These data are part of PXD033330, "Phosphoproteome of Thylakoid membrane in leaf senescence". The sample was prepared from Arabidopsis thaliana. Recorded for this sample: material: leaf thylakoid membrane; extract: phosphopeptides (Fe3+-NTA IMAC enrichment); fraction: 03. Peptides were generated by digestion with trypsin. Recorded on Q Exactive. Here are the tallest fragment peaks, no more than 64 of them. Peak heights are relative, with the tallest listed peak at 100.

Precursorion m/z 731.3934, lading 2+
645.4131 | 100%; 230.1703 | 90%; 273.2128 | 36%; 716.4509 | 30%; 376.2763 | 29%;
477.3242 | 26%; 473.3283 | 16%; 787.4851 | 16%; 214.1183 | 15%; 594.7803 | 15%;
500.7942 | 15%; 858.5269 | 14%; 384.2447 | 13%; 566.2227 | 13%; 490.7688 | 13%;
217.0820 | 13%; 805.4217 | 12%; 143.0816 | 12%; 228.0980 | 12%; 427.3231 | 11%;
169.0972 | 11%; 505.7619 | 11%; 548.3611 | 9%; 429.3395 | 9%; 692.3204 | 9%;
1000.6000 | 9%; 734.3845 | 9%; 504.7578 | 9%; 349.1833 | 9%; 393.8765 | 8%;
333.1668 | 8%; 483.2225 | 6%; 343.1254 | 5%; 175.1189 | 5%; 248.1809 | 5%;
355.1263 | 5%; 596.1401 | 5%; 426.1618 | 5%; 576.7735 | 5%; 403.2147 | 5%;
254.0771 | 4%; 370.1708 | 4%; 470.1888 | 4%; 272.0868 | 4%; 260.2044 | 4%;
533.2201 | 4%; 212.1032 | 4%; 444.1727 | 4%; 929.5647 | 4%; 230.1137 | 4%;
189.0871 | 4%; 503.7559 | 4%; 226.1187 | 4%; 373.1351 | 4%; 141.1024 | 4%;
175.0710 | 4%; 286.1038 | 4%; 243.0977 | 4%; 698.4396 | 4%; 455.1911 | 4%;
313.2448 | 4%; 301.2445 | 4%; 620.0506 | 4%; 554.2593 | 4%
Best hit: TDSSAAAAAAPATK(+229.16) (very strong, 99%)
Mods: a TMT 6/10/11-plex tag on K14
Elemental formula: C58[13C]4H105N16[15N]O23
Error: +3.3 ppm
Explained intensity: 52%
Backbone bonds with an ion: 10 of 13
Observed mass: 1460.772 Da
Fragment matches: 189.0871 (a2), 212.1032 (internal SAA-H2O), 214.1183 (internal AAA), 217.0820 (b2), 230.1137 (internal SAA), 230.1703 (intact tag), 286.1038 (b3-H2O), 373.1351 (b4-H2O), 376.2763 (y1), 444.1727 (b5-H2O), 477.3242 (y2), 533.2201 (b6), 548.3611 (y3), 645.4131 (y4), 698.4396 (y5-H2O), 716.4509 (y5), 787.4851 (y6), 858.5269 (y7), 929.5647 (y8), 1000.6000 (y9)